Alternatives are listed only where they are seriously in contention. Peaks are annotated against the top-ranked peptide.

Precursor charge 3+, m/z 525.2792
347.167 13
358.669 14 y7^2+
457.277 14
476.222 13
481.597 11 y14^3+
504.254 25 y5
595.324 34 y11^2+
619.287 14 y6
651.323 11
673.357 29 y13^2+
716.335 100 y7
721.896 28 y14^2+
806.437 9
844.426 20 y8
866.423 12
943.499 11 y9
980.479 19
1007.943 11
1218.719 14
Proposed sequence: MPGVFVVKPDGSGQR (prob. 99%)
Chemical formula: C69H112N20O20S
Calculated monoisotopic mass: 1572.8082 Da
Mass error: +4.8 ppm
Explained intensity: 71%
Bonds covered: 8 of 14
Neutral mass: 1572.816 Da

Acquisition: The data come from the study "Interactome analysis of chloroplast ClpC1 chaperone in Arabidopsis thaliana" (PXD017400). The sample analysed here came from Arabidopsis thaliana. Sample details: material: rosette leaf, StrepTactin affinity eluate. The protein sample was treated with trypsin for digestion. Instrument of acquisition: Q Exactive.